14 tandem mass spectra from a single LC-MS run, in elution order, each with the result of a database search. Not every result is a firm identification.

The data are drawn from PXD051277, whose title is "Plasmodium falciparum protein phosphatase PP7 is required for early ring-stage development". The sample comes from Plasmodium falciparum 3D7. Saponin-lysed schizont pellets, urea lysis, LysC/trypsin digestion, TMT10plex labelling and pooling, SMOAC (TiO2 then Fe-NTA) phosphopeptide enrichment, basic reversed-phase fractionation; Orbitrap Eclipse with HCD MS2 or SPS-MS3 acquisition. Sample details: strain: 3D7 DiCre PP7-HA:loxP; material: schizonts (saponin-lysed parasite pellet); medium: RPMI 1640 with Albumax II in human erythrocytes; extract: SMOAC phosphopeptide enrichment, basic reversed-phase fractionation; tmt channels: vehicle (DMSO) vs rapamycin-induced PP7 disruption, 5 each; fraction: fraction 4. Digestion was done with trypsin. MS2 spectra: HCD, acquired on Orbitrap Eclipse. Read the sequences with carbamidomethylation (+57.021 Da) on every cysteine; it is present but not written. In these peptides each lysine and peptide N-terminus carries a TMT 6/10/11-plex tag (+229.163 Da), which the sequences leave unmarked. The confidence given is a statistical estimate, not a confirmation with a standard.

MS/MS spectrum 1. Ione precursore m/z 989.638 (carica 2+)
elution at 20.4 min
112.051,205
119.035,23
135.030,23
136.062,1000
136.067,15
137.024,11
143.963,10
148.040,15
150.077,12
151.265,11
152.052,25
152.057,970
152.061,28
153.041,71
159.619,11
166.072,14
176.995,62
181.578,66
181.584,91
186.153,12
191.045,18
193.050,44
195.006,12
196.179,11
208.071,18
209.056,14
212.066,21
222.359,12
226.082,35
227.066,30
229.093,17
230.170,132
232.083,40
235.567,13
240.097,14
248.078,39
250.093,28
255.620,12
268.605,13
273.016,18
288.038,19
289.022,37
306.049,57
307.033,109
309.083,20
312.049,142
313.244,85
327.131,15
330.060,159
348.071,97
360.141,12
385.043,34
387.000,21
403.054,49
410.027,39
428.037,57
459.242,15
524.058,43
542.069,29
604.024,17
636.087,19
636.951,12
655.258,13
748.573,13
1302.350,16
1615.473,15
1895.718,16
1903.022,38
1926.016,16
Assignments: none
Top hit: unassigned

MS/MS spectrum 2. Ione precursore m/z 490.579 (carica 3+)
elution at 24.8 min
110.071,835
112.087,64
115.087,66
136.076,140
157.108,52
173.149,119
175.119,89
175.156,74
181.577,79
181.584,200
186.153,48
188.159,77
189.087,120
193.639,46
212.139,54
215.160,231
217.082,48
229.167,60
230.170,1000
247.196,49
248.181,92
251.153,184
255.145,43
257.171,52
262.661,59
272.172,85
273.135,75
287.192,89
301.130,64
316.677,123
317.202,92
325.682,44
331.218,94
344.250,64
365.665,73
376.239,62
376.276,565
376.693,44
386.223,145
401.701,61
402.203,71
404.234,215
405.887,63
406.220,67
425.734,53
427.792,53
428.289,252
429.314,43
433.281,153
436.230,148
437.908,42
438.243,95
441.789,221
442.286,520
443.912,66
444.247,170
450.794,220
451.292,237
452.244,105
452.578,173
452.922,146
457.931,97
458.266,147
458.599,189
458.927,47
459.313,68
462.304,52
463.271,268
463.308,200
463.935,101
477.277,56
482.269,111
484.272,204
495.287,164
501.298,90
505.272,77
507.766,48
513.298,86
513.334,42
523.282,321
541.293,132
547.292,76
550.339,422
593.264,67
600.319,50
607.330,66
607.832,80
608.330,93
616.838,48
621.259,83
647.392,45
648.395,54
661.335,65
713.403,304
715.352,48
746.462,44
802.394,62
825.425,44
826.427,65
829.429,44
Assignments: none
Top hit: not identified

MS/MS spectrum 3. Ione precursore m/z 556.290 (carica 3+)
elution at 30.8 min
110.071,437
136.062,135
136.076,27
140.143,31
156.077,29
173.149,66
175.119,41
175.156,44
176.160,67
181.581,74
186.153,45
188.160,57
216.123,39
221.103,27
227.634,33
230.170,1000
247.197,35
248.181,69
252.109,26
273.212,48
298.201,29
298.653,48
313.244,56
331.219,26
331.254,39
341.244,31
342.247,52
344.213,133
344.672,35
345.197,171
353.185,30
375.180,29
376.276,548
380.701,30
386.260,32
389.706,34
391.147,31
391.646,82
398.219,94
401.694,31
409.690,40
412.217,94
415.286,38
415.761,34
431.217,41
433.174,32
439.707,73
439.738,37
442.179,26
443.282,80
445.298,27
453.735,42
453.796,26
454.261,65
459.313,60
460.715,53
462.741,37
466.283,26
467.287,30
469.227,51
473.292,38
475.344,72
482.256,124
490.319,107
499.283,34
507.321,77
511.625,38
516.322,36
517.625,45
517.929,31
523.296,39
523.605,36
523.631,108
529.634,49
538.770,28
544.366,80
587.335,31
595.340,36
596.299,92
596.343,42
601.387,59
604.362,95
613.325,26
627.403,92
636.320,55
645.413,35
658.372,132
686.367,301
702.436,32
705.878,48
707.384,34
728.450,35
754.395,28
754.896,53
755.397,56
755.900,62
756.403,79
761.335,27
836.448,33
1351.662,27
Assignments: y1 376.276, y2 475.344, b1 344.213, b2 443.282, b4 686.367, b5²⁺ 412.217, b6²⁺ 462.741, y3-H3PO4 544.366, y4-H3PO4 645.413, b6-H2O²⁺ 453.735, a2 415.286, a4 658.372, prec-H3PO4³⁺ 523.631, Imm-H 110.071, tag ion 230.170
Top hit: NVNEHTTS[+79.9663]VK - 60%; NVNEHTT[+79.9663]SVK - 15%; NVNEHT[+79.9663]TSVK - 15%

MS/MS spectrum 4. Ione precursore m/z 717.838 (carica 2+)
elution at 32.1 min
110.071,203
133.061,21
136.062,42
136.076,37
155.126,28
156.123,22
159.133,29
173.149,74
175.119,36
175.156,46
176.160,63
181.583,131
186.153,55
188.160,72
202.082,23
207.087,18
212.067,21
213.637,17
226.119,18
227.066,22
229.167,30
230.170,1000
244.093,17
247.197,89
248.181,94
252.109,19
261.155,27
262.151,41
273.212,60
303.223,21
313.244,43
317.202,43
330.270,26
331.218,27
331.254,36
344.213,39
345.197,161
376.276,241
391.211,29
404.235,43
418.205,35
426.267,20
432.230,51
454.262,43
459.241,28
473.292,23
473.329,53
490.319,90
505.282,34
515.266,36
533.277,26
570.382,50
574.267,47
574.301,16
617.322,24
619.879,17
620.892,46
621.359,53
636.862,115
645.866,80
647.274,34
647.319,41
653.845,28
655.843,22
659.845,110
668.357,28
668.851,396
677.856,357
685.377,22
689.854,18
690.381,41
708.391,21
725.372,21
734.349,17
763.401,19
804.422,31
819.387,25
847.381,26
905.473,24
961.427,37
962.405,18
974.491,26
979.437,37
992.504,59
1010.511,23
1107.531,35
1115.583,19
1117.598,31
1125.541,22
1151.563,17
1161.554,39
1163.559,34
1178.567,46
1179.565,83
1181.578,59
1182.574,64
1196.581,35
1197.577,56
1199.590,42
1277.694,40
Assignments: y1 376.276, y2 490.319, y3 621.359, b1 345.197, b2 432.230, b3 533.277, b4 647.319, y2-NH3 473.292, y4-H3PO4 690.381, y5-H3PO4 804.422, y6-H3PO4 905.473, y7-H3PO4 992.504, b3-H2O 515.266, b6-H3PO4 847.381, b7-H3PO4 961.427, a1 317.202, a2 404.235, a3 505.282, prec-H3PO4²⁺ 668.851, tag ion 230.170
Top hit: DSTNS[+79.9663]MNK - 98%

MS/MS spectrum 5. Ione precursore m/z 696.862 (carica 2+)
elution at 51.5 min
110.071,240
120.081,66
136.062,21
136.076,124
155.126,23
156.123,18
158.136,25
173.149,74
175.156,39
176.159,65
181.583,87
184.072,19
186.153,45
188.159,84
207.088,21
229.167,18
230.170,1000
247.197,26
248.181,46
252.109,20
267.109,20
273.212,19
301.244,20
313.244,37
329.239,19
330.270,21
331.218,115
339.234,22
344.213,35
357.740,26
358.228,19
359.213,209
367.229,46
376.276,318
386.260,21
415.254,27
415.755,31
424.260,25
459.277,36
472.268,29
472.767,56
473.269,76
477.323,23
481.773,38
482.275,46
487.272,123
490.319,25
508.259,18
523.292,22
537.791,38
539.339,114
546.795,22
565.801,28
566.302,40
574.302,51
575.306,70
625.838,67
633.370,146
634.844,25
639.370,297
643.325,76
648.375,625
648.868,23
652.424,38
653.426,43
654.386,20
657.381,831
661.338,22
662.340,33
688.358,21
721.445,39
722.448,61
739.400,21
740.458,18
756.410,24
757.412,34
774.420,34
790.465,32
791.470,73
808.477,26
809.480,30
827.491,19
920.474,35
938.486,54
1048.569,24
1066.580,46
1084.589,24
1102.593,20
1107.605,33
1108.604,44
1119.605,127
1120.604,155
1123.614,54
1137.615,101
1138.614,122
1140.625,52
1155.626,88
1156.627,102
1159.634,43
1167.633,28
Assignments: y1 376.276, y2 539.339, y3 652.424, b1 359.213, b2 487.272, b3 574.302, y4-H3PO4 721.445, y5-H3PO4 808.477, b4-H3PO4 643.325, b5-H3PO4 756.410, a1 331.218, a2 459.277, Imm-Y 136.076, tag ion 230.170
Top hit: EQSS[+79.9663]LYK - 75%

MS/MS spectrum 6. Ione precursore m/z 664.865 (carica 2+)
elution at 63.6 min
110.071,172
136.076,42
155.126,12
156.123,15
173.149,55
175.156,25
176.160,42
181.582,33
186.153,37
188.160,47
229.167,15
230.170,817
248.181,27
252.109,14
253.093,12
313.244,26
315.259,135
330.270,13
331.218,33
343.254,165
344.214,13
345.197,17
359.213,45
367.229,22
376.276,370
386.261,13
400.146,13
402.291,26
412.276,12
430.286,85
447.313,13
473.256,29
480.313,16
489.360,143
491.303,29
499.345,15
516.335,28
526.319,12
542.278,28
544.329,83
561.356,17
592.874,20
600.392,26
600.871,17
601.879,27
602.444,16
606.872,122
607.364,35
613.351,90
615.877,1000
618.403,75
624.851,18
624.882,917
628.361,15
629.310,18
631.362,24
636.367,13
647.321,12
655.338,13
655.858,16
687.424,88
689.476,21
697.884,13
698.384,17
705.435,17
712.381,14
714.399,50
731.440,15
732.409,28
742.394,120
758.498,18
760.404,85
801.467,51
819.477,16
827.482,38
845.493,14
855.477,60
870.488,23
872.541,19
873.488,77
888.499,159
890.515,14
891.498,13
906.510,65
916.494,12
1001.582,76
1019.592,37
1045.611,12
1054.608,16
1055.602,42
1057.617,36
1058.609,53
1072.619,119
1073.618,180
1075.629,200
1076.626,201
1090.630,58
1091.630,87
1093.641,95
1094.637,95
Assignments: y1 376.276, y2 489.360, y3 618.403, b1 343.254, b2 430.286, b3 544.329, y3-H2O 600.392, y4-H3PO4 687.424, y4-H3PO4²⁺ 344.214, y5-H3PO4 801.467, y6-H3PO4 888.499, b2-H2O 412.276, b3-H2O 526.319, b4-H3PO4 613.351, b5-H3PO4 742.394, b6-H3PO4 855.477, a1 315.259, a2 402.291, a3 516.335, prec-H3PO4²⁺ 615.877, prec-H2O²⁺ 655.858, tag ion 230.170
Top hit: LSNS[+79.9663]EIK - 85%

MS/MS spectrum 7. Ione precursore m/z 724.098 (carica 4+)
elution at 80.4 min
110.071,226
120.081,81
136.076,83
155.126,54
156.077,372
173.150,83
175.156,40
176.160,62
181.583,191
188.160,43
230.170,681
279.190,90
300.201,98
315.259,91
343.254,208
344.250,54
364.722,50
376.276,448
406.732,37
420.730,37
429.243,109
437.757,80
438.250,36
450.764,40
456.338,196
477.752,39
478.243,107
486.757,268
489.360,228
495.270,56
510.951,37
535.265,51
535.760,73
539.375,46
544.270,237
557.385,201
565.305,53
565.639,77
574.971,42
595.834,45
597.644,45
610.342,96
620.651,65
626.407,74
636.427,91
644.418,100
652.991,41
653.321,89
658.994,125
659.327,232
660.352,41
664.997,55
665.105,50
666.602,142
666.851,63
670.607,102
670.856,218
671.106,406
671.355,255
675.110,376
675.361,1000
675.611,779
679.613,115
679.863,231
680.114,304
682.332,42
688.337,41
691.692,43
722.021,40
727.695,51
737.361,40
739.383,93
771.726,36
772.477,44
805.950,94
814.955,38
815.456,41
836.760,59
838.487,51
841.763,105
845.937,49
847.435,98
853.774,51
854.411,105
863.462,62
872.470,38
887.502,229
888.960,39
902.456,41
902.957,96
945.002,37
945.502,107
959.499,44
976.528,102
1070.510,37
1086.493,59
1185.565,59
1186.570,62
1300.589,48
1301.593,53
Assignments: none
Top hit: no reliable match

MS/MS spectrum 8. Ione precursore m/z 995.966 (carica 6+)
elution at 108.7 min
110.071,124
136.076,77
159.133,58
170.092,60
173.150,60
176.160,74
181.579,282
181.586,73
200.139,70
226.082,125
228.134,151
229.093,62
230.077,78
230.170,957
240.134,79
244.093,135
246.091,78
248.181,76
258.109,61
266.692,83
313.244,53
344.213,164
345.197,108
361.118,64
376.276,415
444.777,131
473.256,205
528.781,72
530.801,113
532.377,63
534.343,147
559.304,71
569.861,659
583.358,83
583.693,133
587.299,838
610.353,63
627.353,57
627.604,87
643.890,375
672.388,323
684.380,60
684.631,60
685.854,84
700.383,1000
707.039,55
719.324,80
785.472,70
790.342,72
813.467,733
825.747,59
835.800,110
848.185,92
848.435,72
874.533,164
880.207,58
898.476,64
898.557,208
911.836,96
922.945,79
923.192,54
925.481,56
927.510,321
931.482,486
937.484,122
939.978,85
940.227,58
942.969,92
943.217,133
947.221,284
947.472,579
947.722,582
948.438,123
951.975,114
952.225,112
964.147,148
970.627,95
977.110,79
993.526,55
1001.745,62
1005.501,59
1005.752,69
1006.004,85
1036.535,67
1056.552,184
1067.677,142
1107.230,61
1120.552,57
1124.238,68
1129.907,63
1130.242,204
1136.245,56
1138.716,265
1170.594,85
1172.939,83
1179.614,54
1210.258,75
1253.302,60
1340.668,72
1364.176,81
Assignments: none
Top hit: no confident match

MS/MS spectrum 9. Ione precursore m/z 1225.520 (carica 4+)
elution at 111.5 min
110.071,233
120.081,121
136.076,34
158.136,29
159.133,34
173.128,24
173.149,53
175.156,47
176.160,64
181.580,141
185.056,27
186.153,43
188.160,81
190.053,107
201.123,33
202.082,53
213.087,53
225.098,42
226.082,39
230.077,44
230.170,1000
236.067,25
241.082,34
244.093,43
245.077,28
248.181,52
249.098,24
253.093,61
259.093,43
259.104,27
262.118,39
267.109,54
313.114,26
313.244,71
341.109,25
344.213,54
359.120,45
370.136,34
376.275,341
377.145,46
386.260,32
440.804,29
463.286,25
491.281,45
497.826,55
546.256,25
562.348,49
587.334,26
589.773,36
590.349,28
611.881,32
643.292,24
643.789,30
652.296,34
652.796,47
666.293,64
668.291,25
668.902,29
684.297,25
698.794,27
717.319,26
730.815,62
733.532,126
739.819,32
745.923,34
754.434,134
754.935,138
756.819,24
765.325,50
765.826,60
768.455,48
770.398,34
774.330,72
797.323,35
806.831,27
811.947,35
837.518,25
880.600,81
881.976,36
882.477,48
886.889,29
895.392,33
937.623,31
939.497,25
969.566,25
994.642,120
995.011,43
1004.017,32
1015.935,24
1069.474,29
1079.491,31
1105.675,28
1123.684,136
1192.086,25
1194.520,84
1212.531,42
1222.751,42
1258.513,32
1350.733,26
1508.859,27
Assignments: none
Top hit: unidentified

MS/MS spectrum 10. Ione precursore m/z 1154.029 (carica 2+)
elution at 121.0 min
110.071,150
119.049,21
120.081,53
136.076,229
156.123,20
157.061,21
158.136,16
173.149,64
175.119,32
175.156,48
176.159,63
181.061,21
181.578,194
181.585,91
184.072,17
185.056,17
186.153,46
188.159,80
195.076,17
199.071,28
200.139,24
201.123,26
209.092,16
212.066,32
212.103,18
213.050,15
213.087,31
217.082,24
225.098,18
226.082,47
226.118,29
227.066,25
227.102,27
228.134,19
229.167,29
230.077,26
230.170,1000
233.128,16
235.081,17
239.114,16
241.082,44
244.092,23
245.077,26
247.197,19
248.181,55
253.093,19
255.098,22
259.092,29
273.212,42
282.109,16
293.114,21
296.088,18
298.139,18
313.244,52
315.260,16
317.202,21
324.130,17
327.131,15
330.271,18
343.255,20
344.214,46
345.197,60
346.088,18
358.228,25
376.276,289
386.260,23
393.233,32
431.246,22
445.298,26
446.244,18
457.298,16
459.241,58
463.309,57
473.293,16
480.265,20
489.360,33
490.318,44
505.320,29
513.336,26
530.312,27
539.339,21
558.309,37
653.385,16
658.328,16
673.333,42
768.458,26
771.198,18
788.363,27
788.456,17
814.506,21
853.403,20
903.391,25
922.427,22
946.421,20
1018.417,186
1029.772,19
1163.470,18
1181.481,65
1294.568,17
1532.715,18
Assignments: none
Top hit: no reliable match

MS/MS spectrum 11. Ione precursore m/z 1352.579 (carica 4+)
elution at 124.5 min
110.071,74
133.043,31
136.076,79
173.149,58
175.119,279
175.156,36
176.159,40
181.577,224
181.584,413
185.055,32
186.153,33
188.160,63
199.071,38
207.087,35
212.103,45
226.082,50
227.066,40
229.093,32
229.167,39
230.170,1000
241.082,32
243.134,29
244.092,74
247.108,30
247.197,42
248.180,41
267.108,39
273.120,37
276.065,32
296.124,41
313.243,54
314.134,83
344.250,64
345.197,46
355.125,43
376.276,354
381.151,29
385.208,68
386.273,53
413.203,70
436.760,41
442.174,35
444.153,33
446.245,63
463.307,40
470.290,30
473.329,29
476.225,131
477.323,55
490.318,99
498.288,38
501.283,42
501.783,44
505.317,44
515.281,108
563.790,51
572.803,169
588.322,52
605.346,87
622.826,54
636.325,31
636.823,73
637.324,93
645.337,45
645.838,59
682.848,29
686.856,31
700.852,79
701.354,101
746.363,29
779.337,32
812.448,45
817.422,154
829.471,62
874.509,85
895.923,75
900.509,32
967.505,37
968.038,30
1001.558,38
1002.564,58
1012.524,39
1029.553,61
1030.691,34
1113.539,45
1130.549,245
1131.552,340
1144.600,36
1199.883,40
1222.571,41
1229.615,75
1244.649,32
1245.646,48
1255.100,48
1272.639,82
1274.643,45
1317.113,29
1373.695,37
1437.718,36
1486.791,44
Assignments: none
Top hit: no peptide assigned

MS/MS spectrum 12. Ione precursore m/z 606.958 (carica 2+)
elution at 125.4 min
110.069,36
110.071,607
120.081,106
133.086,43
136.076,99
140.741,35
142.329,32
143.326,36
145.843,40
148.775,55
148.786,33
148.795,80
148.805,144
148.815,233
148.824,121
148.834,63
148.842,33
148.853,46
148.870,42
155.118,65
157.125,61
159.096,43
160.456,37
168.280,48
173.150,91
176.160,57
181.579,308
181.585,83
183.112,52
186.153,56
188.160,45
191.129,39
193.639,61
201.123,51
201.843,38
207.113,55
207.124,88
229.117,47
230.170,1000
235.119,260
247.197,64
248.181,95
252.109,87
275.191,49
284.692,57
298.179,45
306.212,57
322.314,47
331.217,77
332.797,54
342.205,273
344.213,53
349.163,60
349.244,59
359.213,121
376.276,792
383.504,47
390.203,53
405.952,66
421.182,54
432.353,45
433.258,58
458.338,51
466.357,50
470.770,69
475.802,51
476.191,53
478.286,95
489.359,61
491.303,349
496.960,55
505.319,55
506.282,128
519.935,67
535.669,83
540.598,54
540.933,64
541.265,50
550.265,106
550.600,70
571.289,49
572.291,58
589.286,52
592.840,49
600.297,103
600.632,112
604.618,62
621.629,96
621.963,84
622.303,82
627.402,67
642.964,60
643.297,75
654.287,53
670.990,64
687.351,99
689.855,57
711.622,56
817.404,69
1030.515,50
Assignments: none
Top hit: no peptide assigned

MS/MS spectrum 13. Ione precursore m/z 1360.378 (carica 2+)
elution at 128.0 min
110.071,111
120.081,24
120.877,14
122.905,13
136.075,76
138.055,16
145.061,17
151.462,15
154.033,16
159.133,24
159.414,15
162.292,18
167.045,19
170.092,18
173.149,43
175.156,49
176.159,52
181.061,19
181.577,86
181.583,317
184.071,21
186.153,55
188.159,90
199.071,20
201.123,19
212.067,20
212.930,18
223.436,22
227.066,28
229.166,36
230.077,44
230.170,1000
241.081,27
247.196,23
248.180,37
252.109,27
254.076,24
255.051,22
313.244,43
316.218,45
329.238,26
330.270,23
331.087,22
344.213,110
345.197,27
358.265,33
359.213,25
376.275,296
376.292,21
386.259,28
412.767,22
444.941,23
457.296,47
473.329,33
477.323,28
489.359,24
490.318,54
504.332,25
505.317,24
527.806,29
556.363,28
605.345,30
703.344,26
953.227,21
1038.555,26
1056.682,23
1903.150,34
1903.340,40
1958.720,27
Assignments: none
Top hit: unassigned

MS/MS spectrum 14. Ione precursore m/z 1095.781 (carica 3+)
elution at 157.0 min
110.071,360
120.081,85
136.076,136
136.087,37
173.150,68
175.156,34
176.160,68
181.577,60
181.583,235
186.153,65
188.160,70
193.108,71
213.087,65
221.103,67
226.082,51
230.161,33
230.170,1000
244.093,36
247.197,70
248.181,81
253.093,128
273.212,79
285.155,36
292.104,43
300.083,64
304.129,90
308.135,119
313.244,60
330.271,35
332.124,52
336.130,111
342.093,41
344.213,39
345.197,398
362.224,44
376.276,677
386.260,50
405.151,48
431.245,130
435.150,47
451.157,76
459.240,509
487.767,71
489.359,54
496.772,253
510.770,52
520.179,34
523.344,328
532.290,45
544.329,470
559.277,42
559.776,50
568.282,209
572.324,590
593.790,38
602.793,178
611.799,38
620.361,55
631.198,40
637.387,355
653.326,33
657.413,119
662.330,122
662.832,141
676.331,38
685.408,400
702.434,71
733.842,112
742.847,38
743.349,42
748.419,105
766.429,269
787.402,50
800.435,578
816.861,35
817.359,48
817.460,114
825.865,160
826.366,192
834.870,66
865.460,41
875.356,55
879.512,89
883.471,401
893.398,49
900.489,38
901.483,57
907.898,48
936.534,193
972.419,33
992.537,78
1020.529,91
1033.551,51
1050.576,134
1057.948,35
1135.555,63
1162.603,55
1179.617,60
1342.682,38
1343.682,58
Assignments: none
Top hit: no confident match